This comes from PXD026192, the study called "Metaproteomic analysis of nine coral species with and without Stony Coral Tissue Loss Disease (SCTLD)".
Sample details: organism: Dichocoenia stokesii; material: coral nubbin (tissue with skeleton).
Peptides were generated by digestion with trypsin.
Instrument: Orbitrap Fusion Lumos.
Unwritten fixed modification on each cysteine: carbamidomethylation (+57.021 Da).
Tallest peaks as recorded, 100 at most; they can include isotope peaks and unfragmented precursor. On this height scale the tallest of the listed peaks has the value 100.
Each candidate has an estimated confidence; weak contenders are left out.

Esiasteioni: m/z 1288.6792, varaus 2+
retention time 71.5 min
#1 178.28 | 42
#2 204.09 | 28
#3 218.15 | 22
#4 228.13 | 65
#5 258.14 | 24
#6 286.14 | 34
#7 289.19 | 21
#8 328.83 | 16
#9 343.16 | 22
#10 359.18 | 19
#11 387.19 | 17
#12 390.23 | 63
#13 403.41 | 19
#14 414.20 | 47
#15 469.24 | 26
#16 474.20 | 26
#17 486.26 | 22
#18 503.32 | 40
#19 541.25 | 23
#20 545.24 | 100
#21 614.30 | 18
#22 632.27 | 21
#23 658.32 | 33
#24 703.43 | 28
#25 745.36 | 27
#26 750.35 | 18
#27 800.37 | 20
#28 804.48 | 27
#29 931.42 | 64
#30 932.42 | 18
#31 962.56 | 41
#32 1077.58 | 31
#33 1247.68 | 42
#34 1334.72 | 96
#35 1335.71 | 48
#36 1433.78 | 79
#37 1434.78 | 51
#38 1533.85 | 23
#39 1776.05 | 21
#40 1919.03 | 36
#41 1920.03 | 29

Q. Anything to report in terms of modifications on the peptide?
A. None to report.

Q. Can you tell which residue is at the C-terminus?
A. Lysine (K)

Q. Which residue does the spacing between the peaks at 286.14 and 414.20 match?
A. Between the peaks lies a gap of 128.06, matching glutamine (Q), for which the residue mass is 128.06.

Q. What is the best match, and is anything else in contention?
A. ADVQMISGELVVSGLDSATSLITAAK
Match probability: 0.99

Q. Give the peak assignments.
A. 218.15 (y2), 289.19 (y3), 390.23 (y4), 503.32 (y5), 703.43 (y7), 804.48 (y8), 962.56 (y10), 1077.58 (y11), 1247.68 (y13), 1334.72 (y14), 1433.78 (y15), 1919.03 (y20), 286.14 (b3), 414.20 (b4), 545.24 (b5), 658.32 (b6), 931.42 (b9), 258.14 (a3), 228.13 (int VQ), 343.16 (int DVQ), 359.18 (int VQM), 474.20 (int DVQM), 932.42 (b9 iso1), 1335.71 (y14 iso1), 1434.78 (y15 iso1), 1920.03 (y20 iso1)

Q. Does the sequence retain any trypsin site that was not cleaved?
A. No, none.

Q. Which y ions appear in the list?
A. y2, y3, y4, y5, y7, y8, y10, y11, y13, y14, y15 and y20.